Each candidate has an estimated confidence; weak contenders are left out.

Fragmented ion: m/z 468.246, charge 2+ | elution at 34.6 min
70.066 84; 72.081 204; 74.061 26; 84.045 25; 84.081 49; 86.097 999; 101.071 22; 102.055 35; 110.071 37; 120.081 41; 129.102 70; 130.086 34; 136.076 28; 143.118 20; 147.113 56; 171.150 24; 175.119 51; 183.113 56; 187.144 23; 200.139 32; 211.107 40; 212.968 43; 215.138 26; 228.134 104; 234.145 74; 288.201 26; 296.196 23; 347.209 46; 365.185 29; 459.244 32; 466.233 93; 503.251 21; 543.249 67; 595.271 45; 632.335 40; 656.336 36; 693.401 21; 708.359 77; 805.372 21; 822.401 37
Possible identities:
#1 LNLETMSK (prob. 0.99)
Mods: none
Calculated monoisotopic mass: 934.4794 Da
Bond coverage: 7 of 7
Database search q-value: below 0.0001
Source protein: UDP-glucuronosyltransferase (LOC100138004, E1BBB3)
Organism: Bos taurus
Matched peaks:
imm. T	74.061
imm. E-H2O	84.045
imm. K-NH3	84.081
imm. L/I	86.097
imm. E	102.055
y(1)-H2O	129.102
y(1)-NH3	130.086
y(1)	147.113
a(2)	200.139
b(2)-NH3	211.107
b(2)	228.134
y(2)	234.145
y(3)	365.185
precursor-H2O++	459.244
y(4)	466.233
y(5)	595.271
y(6)	708.359
y(7)-NH3	805.372
y(7)	822.401

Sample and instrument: Sample: Bos taurus. Sample details: strain: German Holstein; material: kidney cortex and medulla; medium: total mixed ration, 15% crude protein. Peptides were produced with trypsin as the protease. Data acquired on Q Exactive HF.